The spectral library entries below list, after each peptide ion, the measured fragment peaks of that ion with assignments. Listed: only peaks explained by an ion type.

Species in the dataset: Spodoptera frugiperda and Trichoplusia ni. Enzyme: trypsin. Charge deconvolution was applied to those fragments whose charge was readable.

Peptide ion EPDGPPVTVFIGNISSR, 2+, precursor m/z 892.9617
-----
• {199.11, 4} "a2+"
• {209.09, 7} "b2-H2O+"
• {294.18, 4} "internal PPV"
• {324.12, 7} "b3-H2O+"
• {349.19, 5} "y3+"
• {381.14, 30} "b4-H2O+"
• {478.19, 17} "b5-H2O+"
• {633.34, 19} "y6+"
• {645.36, 4} "y12++"
• {693.90, 22} "y13++"
• {746.42, 15} "y7+"
• {992.55, 26} "y9+"
• {1093.60, 100} "y10+"
• {1192.68, 6} "y11+"
• {1289.72, 61} "y12+"
• {1386.80, 11} "y13+"
• {1443.80, 15} "y14+"
-----
Probability correct: 0.99

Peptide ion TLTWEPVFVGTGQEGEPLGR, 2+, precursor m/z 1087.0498
-----
• {159.09, 5} "immonium W"
• {187.14, 5} "a2+"
• {197.13, 3} "b2-H2O+"
• {215.14, 7} "b2+"
• {260.14, 2} "internal TW-CO"
• {288.14, 12} "internal TW"
• {298.18, 2} "b3-H2O+"
• {316.19, 3} "b3+"
• {344.20, 2} "internal PVF"
• {442.28, 11} "y4+"
• {484.25, 3} "b4-H2O+"
• {613.30, 6} "b5-H2O+"
• {628.34, 5} "y6+"
• {631.32, 2} "b5+"
• {757.39, 2} "y7+"
• {942.47, 2} "y9+"
• {1100.54, 36} "y11+"
• {1199.60, 22} "y12+"
• {1346.68, 23} "y13+"
• {1542.79, 100} "y15+"
• {1671.84, 10} "y16+"
-----
Probability correct: 0.99